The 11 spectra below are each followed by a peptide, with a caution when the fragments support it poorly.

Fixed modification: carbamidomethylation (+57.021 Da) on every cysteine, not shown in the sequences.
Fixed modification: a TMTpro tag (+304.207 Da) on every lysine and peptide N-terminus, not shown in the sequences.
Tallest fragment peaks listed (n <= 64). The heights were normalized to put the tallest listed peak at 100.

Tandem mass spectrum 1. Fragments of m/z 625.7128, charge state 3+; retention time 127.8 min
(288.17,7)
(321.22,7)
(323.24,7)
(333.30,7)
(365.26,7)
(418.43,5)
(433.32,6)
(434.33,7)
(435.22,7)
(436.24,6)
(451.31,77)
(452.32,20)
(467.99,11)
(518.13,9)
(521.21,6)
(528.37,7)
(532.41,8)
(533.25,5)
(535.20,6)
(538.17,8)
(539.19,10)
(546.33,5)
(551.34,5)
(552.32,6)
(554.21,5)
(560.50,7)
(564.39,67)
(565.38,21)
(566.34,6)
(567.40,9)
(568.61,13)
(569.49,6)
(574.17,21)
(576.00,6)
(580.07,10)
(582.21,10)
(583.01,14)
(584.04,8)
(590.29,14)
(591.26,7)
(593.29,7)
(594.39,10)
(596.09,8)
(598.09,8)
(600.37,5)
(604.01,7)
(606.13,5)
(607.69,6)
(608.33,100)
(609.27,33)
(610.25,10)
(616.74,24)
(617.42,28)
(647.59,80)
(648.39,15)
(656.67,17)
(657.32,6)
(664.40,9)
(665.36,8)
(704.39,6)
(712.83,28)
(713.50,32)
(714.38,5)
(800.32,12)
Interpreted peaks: y(1) at 451.31; y(2) at 564.39; b(2) at 551.34; b(3) at 664.40; b(6)++ at 467.99; b(7)++ at 532.41; b(8)++ at 583.01; b(9)++ at 656.67; b(10)++ at 712.83; b(9)-H2O++ at 647.59; y(1) iso1 at 452.32; y(2) iso1 at 565.38
Rank 1: VFLGNVETFIK (0.65)

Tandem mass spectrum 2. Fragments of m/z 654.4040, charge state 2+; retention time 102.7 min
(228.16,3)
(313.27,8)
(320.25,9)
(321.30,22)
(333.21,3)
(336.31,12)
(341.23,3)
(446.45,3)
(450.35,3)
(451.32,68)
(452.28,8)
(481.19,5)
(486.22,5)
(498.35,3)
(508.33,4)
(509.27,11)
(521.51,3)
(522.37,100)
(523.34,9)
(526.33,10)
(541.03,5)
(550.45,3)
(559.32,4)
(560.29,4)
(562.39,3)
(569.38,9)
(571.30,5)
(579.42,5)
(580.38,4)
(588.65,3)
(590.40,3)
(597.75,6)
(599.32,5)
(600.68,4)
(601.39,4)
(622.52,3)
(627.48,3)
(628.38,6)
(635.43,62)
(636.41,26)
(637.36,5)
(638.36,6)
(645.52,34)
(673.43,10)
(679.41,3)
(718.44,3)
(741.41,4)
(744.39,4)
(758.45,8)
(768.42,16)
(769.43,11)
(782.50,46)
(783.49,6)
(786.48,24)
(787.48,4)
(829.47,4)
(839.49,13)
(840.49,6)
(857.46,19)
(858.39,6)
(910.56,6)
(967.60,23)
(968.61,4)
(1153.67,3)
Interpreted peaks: nothing assigned
Rank 1: unassigned

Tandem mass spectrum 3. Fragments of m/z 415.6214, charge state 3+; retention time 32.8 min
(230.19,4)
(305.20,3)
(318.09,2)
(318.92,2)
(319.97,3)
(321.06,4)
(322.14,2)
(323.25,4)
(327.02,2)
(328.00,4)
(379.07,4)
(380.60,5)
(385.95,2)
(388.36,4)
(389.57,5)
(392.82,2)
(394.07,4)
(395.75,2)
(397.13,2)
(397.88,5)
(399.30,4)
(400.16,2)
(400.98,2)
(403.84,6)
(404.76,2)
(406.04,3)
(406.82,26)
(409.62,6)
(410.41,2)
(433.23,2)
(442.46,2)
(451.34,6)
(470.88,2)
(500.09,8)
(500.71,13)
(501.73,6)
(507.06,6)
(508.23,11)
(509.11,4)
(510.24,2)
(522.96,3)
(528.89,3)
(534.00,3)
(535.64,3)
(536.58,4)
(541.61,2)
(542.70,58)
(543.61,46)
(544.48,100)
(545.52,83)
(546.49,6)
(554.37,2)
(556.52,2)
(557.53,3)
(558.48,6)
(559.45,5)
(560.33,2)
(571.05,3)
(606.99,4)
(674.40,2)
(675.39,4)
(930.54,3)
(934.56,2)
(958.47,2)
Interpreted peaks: nothing assigned
Rank 1: unassigned

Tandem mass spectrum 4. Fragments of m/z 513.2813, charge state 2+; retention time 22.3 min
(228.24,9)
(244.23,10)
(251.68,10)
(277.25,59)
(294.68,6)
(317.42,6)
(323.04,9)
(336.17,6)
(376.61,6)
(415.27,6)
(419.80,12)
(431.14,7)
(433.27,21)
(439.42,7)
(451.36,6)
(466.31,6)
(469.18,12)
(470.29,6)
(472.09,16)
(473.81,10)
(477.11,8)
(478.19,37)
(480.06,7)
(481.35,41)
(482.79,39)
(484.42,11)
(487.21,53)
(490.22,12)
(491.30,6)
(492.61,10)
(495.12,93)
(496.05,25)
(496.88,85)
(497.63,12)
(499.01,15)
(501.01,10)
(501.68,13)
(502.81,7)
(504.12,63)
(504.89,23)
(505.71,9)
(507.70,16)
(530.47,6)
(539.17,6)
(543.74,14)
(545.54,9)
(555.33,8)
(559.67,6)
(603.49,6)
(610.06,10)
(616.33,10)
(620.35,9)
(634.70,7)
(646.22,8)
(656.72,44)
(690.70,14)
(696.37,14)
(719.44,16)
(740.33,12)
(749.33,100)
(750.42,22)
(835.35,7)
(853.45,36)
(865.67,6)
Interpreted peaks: nothing assigned
Rank 1: unidentified

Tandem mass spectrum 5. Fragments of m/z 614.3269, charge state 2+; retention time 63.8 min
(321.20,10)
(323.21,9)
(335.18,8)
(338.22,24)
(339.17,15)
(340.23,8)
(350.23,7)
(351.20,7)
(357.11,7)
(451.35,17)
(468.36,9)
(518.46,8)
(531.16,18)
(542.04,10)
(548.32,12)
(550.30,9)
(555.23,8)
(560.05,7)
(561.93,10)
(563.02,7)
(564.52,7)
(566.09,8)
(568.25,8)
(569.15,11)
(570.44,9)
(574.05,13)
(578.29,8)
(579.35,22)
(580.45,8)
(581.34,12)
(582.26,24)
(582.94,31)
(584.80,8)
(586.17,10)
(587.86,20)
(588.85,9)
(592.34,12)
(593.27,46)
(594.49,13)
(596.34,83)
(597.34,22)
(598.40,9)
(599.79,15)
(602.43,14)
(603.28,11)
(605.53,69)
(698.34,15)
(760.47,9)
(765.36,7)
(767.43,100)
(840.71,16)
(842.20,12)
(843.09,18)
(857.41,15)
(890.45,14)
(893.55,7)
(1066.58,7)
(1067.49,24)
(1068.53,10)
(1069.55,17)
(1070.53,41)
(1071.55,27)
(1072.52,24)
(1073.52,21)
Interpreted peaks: nothing assigned
Rank 1: unassigned

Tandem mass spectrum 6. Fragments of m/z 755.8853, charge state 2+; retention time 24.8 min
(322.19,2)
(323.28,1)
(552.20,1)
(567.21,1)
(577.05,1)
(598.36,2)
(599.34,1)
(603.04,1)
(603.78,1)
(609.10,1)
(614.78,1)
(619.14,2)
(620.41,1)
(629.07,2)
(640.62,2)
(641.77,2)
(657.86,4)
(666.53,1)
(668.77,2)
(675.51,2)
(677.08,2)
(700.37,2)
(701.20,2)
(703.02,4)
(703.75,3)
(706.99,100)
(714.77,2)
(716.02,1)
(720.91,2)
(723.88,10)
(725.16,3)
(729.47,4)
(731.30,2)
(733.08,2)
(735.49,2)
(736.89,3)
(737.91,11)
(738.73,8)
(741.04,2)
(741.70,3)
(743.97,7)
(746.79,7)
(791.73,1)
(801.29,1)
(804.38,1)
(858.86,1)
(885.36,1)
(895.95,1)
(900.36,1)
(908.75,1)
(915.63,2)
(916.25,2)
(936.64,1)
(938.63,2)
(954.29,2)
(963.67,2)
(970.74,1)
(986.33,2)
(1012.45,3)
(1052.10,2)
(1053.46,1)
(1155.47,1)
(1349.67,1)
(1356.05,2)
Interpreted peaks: nothing assigned
Rank 1: unassigned

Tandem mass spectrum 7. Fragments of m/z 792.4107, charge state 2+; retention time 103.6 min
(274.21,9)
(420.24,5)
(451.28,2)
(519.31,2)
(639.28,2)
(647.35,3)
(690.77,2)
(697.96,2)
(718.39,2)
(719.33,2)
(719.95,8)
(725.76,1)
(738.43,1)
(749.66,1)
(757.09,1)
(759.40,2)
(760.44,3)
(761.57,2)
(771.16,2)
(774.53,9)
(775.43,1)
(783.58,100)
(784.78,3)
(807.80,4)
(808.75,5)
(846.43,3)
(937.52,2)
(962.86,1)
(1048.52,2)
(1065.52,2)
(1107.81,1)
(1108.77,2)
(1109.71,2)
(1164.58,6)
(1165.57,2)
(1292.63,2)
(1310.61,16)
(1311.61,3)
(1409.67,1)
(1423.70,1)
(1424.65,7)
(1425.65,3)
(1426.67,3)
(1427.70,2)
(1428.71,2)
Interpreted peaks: y(2) at 274.21; y(10) at 1164.58; b(1) at 420.24; b(9) at 1310.61; b(10) at 1409.67; y(6)-H2O at 718.39; b(9)-H2O at 1292.63; p-H2O++ at 783.58; y(10) iso1 at 1165.57; b(9) iso1 at 1311.61
Rank 1: DGQRSSIM(ox)DVR (0.75)

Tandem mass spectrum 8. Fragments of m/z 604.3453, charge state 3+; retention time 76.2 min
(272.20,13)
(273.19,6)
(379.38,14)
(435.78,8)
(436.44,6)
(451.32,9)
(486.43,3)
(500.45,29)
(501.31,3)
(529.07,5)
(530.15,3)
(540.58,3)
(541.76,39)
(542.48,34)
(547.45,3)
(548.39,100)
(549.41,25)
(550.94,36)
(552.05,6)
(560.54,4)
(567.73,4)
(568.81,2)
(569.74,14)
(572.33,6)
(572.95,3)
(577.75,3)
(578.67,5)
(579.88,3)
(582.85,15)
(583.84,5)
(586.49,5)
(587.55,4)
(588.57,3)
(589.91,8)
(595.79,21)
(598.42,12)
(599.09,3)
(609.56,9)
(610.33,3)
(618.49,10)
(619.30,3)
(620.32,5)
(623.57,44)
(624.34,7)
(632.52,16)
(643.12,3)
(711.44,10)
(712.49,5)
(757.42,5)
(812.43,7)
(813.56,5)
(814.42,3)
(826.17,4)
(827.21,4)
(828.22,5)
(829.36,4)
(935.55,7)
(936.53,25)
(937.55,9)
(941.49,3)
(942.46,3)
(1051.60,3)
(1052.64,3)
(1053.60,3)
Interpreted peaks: y(1) at 451.32; y(2) at 548.39; y(3) at 711.44; y(4) at 812.43; y(5) at 941.49; b(3) at 620.32; b(4) at 757.42; b(4)++ at 379.38; b(5)++ at 435.78; b(6)++ at 500.45; b(7)++ at 550.94; b(8)++ at 632.52; b(7)-H2O++ at 541.76; b(8)-H2O++ at 623.57; p-H2O+++ at 598.42; y(2) iso1 at 549.41; y(3) iso1 at 712.49; y(4) iso1 at 813.56
Rank 1: ESVHLETYPK (0.85)
PTMs: only the fixed ones; Calculated mass: 1810.0122 Da; Precursor error: +1.0 ppm

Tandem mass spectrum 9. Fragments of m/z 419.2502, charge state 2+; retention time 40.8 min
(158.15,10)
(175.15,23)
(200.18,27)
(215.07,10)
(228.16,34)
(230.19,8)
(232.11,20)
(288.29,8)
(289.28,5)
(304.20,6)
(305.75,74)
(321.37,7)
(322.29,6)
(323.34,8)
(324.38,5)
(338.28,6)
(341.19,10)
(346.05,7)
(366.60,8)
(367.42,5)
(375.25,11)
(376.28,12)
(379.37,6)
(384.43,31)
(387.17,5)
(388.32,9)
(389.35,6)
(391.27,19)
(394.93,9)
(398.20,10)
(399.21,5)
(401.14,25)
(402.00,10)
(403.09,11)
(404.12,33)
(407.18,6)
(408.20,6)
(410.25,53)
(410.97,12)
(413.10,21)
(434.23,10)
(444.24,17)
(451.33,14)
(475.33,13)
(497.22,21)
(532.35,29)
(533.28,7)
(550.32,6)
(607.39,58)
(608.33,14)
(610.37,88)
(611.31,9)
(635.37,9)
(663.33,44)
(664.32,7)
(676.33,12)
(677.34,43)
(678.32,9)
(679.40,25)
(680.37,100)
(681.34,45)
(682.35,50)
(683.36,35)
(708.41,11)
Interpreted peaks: nothing assigned
Rank 1: not identified

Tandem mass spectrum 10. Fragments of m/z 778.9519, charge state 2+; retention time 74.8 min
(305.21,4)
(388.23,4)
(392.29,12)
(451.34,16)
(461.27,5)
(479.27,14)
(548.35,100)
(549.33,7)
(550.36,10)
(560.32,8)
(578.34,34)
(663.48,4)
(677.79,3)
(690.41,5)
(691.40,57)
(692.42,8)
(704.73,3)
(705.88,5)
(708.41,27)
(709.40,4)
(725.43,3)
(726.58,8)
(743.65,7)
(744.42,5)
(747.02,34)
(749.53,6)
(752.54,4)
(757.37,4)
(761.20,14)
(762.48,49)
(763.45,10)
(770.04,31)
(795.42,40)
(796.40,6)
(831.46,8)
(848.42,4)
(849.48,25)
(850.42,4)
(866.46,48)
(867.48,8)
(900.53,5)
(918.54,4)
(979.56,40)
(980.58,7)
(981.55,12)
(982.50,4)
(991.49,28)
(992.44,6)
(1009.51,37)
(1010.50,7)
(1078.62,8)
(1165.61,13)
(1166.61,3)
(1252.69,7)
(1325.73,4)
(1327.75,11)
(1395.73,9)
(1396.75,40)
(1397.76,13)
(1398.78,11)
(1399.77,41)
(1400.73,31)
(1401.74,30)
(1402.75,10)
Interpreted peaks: y(9) at 979.56; y(10) at 1078.62; y(11) at 1165.61; b(1) at 392.29; b(2) at 479.27; b(3) at 578.34; b(2)-H2O at 461.27; b(3)-H2O at 560.32; b(7)-NH3 at 981.55; a(2) at 451.34; a(3) at 550.36; p-H2O++ at 770.04; b(7)-NH3 iso1 at 982.50
Rank 1: SSVPIPIPADTR (0.25) / SRSWTSPK (0.05)

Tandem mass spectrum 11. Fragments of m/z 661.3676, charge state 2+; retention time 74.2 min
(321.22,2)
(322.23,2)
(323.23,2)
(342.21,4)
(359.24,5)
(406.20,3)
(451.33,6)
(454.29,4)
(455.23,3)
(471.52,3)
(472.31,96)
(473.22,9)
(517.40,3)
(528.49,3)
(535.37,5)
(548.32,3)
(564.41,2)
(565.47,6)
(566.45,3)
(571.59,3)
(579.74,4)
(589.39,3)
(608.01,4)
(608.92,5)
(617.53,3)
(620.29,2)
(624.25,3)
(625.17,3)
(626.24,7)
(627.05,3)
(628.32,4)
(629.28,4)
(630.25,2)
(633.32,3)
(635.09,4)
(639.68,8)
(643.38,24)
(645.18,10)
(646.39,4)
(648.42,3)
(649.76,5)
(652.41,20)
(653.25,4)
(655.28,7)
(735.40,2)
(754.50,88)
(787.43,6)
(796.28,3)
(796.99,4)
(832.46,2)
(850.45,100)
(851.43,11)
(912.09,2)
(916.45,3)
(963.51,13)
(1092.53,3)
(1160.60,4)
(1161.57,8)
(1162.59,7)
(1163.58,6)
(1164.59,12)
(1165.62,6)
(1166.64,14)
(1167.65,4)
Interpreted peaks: nothing assigned
Rank 1: no reliable match

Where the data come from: Sampled organism(s): Homo sapiens. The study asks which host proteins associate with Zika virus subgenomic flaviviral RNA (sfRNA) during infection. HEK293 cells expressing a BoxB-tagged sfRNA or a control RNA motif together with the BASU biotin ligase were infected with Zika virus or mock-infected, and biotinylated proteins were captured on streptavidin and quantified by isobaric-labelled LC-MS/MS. Sample details: strain: HEK293; material: streptavidin pulldown of cell lysate; extract: biotinylated proteins (BASU proximity labelling, streptavidin enrichment); mixed conditions: ZIKV sfRNA-BoxB or control RNA motif, Zika virus or mock infection. Proteolytic enzyme: trypsin. Fragmentation was carried out by CID, with Q Exactive HF as the instrument. MS2 resolution: low (0.5 m/z tolerance).